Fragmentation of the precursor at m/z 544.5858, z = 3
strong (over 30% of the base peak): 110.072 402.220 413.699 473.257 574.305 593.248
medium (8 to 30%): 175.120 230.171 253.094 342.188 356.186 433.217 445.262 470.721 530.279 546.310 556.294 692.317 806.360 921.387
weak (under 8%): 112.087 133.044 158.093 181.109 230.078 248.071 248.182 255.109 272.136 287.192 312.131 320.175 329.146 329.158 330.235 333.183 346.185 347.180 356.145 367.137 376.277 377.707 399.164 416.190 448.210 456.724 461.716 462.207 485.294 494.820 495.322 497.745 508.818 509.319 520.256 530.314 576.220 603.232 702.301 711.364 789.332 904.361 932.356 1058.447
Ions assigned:
y1: 175.120
y3: 346.185
y4: 433.217
y5: 593.248
y6: 692.317
y7: 806.360
y8: 921.387
y9: 1058.447
b1: 287.192
b2: 402.220
b3: 473.257
b4: 574.305
b5: 711.364
b5^2: 356.186
b6^2: 413.699
b7^2: 470.721
b8^2: 520.256
y1-NH3: 158.093
y2-NH3: 272.136
y3-NH3: 329.158
y4-NH3: 416.190
y5-NH3: 576.220
y7-NH3: 789.332
y8-NH3: 904.361
b4-H2O: 556.294
b5-H2O^2: 347.180
b7-H2O^2: 461.716
b7-NH3^2: 462.207
a3: 445.262
a4: 546.310
int DN: 230.078
int C(cam)S: 248.071
int HD: 253.094
int DNV: 329.146
int HDN: 367.137
imm. H: 110.072
imm. R-NH3: 112.087
imm. C(cam): 133.044
tag ion: 230.171
Candidates, best first: {"(tmt)-GN(deam)ATHDNVC(cam)SGNR": "99%"}
PTMs: a TMT 6/10/11-plex tag on the N-terminus, deamidation on N2 and carbamidomethylation on C9
Precursor mass error: +2.1 ppm
Protein: Tumor necrosis factor receptor superfamily member 11B (Tnfrsf11b, O08712)
Protein positions: 177-189
Order not fixed by the main ion series: G11-N12

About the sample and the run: The sample material stems from Mus musculus. Experimental condition: strain: C57BL/6J; material: pancreatic islets.